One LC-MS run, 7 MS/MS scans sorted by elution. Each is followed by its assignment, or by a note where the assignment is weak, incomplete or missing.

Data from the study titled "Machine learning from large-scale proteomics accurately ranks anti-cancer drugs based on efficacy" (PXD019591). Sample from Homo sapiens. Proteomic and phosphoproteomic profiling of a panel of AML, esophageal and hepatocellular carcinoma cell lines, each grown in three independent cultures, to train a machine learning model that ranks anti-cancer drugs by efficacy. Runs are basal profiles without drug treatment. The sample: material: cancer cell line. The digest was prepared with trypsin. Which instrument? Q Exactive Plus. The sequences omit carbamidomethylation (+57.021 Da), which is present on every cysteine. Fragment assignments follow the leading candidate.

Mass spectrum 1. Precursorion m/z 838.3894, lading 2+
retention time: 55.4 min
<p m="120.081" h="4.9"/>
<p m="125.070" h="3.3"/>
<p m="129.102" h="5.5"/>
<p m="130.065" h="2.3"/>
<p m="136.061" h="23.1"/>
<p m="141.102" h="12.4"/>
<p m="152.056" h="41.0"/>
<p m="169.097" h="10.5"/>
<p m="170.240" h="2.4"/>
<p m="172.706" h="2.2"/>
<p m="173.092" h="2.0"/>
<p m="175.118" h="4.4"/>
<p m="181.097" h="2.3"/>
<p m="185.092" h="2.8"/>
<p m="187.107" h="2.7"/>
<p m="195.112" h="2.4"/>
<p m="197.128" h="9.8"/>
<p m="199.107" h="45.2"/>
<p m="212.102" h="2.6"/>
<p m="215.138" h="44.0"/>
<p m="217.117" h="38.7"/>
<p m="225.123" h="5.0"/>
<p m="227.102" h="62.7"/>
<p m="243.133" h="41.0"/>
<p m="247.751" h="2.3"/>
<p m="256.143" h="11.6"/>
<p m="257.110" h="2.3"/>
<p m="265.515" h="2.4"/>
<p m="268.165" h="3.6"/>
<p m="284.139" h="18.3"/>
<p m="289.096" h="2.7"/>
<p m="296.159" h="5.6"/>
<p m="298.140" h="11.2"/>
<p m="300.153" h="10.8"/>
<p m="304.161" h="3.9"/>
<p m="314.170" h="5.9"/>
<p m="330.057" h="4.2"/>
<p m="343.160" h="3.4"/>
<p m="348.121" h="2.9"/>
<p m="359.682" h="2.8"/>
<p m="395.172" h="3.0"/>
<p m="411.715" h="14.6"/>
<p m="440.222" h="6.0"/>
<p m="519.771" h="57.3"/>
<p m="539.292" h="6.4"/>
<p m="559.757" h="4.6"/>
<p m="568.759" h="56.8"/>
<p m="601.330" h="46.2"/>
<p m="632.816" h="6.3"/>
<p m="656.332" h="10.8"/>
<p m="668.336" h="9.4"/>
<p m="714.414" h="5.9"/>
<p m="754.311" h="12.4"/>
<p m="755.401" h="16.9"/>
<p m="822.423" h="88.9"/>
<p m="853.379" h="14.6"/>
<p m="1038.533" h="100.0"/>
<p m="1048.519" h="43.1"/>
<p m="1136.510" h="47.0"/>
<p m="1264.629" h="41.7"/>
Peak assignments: y2 (217.12), y6 (754.31), y7 (853.38), y9 (1136.51), y9++ (568.76), b2 (243.13), b3 (314.17), y2-H2O (199.11), y3-H3PO4 (300.15), y6-H3PO4 (656.33), y7-H3PO4 (755.40), y9-H3PO4 (1038.53), y9-H3PO4++ (519.77), y9-H2O++ (559.76), y11-H3PO4 (1264.63), y11-H3PO4++ (632.82), y12-H3PO4++ (668.34), b2-H2O (225.12), b3-H2O (296.16), a2 (215.14), internal AP-CO (141.10), internal AP (169.10), internal PE (227.10), internal PW-CO (256.14), internal PW (284.14), internal APE (298.14)
Top candidate: ELAPEPWVERAT[Phospho]PT, probability 0.95 / ELAPEPWVERATPT[Phospho], probability 0.05
The fragments leave the site open.
Cleavages seen: 6 of 13
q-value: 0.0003
Precursor neutral mass: 1674.764 Da
Order taken from the database: E1-L2, P4-E5, P6-W7, E9-T12, P13-T14

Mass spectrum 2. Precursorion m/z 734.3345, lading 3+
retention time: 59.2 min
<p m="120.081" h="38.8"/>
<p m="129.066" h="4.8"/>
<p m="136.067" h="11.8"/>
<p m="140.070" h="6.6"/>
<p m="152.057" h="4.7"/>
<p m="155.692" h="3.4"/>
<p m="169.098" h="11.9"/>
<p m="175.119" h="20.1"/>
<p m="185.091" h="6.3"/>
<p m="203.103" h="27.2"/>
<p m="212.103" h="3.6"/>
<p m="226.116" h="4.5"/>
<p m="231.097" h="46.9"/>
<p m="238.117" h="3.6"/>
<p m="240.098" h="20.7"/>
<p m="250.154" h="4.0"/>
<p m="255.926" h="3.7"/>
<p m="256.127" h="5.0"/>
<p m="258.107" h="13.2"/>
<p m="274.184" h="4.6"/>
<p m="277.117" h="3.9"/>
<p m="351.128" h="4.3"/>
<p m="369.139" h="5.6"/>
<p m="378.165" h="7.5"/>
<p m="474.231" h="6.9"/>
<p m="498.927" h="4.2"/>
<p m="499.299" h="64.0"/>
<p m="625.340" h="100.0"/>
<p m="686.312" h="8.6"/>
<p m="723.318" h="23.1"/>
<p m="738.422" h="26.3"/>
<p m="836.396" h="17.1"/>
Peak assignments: y1 (175.12), y2 (274.18), y4 (499.30), y4++ (250.15), y6 (723.32), y7 (836.40), b2 (231.10), b3 (378.17), y6-H3PO4 (625.34), y7-H3PO4 (738.42), b7-H2O (686.31), a2 (203.10), internal PA (169.10), internal SP (185.09), internal PQ (226.12), internal SPA-H2O (238.12), internal EQ-H2O (240.10), internal SPA (256.13), internal EQ (258.11), internal EF (277.12), Imm-F (120.08)
Top candidate: TEFSPAAFEQEQLGS[Phospho]PQVR, probability 0.90
Cleavages seen: 7 of 18
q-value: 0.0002
Precursor neutral mass: 2199.982 Da
Order taken from the database: T1-E2, S4-Q12, G14-S15, P16-Q17

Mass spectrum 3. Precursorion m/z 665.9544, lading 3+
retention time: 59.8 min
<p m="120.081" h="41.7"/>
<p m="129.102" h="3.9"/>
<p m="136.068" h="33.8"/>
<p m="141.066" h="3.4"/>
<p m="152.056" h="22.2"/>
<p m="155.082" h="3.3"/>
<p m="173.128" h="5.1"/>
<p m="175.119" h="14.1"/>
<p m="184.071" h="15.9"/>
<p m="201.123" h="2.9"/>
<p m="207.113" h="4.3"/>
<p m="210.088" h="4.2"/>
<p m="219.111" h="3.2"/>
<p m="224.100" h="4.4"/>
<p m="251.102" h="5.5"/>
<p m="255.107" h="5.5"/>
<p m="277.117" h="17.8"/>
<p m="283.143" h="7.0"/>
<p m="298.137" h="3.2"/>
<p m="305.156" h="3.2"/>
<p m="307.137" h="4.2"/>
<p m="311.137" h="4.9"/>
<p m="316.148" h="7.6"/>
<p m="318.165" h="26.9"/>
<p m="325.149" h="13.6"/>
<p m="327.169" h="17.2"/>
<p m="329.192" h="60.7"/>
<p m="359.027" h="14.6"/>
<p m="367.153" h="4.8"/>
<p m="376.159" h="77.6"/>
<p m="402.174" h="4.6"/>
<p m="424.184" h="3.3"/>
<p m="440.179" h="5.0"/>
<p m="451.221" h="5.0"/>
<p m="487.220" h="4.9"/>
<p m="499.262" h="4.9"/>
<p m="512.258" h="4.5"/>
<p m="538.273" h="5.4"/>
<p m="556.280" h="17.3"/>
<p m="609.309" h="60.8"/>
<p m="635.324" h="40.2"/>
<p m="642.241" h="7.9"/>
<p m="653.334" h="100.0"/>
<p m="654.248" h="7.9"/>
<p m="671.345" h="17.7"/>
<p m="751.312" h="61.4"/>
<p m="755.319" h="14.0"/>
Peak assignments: y1 (175.12), y3 (329.19), y7 (751.31), y7++ (376.16), b2 (201.12), b3 (316.15), b6 (755.32), y5-H3PO4 (499.26), y6-H3PO4 (556.28), y7-H3PO4 (653.33), y7-H3PO4++ (327.17), y7-H2O++ (367.15), b3-H2O (298.14), a2 (173.13), internal PG (155.08), internal FA (219.11), internal FE (277.12), internal YF-CO (283.14), internal YF (311.14), internal FEF (424.18), internal YFE (440.18), Imm-F (120.08)
Top candidate: ISDYFEFAGGSAPGTS[Phospho]PGR, probability 0.85 / ISDYFEFAGGSAPGT[Phospho]SPGR, probability 0.05
The fragments leave the site open.
Cleavages seen: 6 of 18
Precursor neutral mass: 1994.841 Da
Order taken from the database: I1-S2, Y4-E6, F7-A12, P13-S16, P17-G18

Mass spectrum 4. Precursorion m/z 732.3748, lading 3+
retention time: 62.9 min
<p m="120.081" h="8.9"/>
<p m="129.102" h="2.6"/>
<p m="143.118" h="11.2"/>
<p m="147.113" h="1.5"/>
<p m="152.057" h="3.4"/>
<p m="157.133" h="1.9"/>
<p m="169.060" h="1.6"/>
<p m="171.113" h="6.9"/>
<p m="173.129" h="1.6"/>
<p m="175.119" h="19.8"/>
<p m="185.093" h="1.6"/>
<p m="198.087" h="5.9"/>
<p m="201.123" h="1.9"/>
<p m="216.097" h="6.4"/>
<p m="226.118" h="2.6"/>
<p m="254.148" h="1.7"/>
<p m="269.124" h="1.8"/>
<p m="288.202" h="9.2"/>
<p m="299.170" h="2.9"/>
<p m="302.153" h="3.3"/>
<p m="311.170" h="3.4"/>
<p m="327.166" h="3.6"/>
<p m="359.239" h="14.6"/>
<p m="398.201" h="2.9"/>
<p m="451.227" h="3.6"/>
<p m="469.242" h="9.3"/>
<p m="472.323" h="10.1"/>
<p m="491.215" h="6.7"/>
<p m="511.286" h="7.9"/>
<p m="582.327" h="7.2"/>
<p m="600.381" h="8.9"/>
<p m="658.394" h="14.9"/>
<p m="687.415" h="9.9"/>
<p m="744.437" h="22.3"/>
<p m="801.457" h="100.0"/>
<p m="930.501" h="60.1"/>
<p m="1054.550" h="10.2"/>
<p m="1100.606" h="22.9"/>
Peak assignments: y1 (175.12), y2 (288.20), y3 (359.24), y4 (472.32), y5 (600.38), y6 (687.42), y7 (744.44), y8 (801.46), y9 (930.50), y11 (1100.61), b3 (216.10), b3-H2O (198.09), b4-H2O (269.12), b6-H3PO4 (469.24), b7-H3PO4 (582.33), b13-H3PO4 (1054.55), internal GL-CO (143.12), internal GL (171.11), internal LS-CO (173.13), internal LS (201.12)
Top candidate: AGSAT[Phospho]VLSGSIAGLEGGSQLALR, probability 0.50 / AGSATVLSGS[Phospho]IAGLEGGSQLALR, probability 0.20 / AGSATVLS[Phospho]GSIAGLEGGSQLALR, probability 0.15 / AGS[Phospho]ATVLSGSIAGLEGGSQLALR, probability 0.10
The fragments leave the site open.
Precursor neutral mass: 2194.103 Da

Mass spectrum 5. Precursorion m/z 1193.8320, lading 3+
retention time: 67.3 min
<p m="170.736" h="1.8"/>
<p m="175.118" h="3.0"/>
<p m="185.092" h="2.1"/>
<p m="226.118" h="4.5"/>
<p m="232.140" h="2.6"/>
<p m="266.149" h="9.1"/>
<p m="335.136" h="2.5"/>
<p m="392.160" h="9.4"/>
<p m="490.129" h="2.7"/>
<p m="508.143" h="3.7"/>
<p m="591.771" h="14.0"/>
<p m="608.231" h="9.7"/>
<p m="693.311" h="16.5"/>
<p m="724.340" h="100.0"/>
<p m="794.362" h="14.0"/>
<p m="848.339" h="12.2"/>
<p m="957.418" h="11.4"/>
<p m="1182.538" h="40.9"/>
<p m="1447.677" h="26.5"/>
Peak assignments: y1 (175.12), y2 (232.14), y6 (693.31), y7 (794.36), y8 (957.42), y10 (1182.54), y10++ (591.77), y13 (1447.68), y13++ (724.34), b5-NH3 (508.14), internal SP (185.09), internal PQ (226.12), internal PPA (266.15)
Top candidate: QAS[Phospho]TGSELCSPSPGSGSFGEEPPAPQYTGPFCGR, probability 0.15 / QASTGSELCS[Phospho]PSPGSGSFGEEPPAPQYTGPFCGR, probability 0.15 / QASTGSELCSPS[Phospho]PGSGSFGEEPPAPQYTGPFCGR, probability 0.15 / another sequence or form, probability 0.55
The fragments leave the site open.
Precursor neutral mass: 3578.474 Da

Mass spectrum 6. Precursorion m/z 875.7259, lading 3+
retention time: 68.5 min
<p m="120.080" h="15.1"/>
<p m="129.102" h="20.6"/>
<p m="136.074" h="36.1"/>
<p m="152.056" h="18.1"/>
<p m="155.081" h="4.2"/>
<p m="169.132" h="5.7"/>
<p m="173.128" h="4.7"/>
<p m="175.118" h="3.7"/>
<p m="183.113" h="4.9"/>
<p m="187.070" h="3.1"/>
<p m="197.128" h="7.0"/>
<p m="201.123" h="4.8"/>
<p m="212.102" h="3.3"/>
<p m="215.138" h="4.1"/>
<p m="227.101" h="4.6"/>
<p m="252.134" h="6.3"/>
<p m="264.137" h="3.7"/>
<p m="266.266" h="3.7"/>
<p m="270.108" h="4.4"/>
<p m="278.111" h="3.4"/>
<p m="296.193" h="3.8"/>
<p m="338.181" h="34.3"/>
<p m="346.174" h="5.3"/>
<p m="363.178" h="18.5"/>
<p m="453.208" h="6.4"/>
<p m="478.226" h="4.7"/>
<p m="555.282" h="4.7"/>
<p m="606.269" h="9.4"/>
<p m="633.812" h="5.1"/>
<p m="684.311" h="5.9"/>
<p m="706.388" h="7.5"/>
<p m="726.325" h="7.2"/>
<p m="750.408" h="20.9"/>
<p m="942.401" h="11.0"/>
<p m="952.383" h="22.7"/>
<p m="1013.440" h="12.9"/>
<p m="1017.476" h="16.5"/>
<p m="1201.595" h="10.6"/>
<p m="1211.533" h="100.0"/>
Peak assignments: y1 (175.12), y3 (363.18), y6 (726.33), y8 (942.40), y9 (1013.44), y11 (1211.53), y11++ (606.27), b9 (952.38), b10-H3PO4 (1017.48), internal VP-CO (169.13), internal IS-CO (173.13), internal IS-H2O (183.11), internal VP (197.13), internal IS (201.12), Imm-F (120.08), Imm-Y (136.07)
Top candidate: APS[Phospho]PPTTYGYISVPTASEFTDMGR, probability 0.50 / APSPPTTY[Phospho]GYISVPTASEFTDMGR, probability 0.10 / APSPPTT[Phospho]YGYISVPTASEFTDMGR, probability 0.10 / APSPPT[Phospho]TYGYISVPTASEFTDMGR, probability 0.10 / another sequence or form, probability 0.20
The fragments leave the site open.
Precursor neutral mass: 2624.156 Da

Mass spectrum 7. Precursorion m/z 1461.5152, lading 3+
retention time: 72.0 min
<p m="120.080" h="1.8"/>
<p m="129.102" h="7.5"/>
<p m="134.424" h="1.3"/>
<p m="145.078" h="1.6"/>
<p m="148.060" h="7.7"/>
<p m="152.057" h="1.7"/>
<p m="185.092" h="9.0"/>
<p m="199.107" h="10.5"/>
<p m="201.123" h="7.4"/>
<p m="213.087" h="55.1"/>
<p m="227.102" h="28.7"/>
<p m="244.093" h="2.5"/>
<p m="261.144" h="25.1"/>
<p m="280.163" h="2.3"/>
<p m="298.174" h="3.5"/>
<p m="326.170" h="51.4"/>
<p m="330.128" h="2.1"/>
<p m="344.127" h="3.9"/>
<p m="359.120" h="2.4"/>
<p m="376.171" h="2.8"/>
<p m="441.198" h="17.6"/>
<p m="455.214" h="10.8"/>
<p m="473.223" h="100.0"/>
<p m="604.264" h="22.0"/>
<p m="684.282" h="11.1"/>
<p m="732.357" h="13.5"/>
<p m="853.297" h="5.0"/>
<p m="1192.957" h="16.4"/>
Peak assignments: y1 (148.06), y2 (261.14), y3 (376.17), y4 (473.22), y5 (604.26), y6 (732.36), y4-H2O (455.21), internal PD-CO (185.09), internal PE-CO (199.11), internal PD (213.09), internal PE (227.10), internal QD (244.09), internal DLP (326.17), internal DVD (330.13), internal MPD (344.13), internal GGDE (359.12), internal PEVD (441.20), Imm-F (120.08)
Top candidate: FS[Phospho]EM[Oxidation]MNNMGGDEDVDLPEVDGADDDSQDS[Phospho]DDEKMPDLE, probability 0.15 / FSEM[Oxidation]MNNMGGDEDVDLPEVDGADDDS[Phospho]QDS[Phospho]DDEKMPDLE, probability 0.10 / FS[Phospho]EMM[Oxidation]NNMGGDEDVDLPEVDGADDDS[Phospho]QDSDDEKMPDLE, probability 0.10 / FS[Phospho]EM[Oxidation]MNNMGGDEDVDLPEVDGADDDS[Phospho]QDSDDEKMPDLE, probability 0.10 / another sequence or form, probability 0.55
The fragments leave the site open.
Precursor neutral mass: 4381.524 Da